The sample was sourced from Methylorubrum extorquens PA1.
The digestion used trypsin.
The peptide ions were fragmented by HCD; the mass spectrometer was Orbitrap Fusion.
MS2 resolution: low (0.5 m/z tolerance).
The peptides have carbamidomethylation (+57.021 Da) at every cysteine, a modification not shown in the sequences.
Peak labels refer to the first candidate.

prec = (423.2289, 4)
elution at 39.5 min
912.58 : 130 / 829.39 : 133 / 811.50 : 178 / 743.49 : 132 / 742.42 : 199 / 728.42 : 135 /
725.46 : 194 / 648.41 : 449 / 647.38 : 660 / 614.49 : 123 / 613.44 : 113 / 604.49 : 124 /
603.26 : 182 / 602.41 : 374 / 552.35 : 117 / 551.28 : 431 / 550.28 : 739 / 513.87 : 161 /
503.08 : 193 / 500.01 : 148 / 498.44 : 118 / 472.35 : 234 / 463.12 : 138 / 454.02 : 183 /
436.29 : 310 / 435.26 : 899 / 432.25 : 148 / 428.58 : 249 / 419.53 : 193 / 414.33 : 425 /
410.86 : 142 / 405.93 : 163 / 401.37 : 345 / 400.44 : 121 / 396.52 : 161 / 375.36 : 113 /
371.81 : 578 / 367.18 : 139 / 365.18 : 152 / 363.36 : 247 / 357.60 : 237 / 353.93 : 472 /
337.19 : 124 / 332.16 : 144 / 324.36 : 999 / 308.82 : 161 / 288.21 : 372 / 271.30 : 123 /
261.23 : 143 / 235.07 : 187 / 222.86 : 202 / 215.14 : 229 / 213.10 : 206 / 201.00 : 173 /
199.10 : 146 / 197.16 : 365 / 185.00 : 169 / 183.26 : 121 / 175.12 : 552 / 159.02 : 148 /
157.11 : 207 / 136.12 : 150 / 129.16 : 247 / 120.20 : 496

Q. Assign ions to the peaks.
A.
m/z 175.12: y1 +R
m/z 288.21: y2 +I
m/z 435.26: y3 +F
m/z 550.28: y4 +D
m/z 647.38: y5 +P
m/z 324.36: y5 2+
m/z 613.44: b6
m/z 742.42: b7 +E
m/z 371.81: b7 2+
m/z 428.58: b8 2+ +L
m/z 157.11: y1-H2O
m/z 120.20: imm. F
m/z 436.29: y3 13C

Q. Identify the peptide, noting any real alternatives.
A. KARGEAELSTPDFIR
Posterior probability: 0.99
Next best: none found

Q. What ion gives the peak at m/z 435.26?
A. The ion observed at m/z 435.26 is y3. It represents the last 3 residues (FIR), charge 1+.

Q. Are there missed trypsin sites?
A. 2 left uncut: after K1 and R3.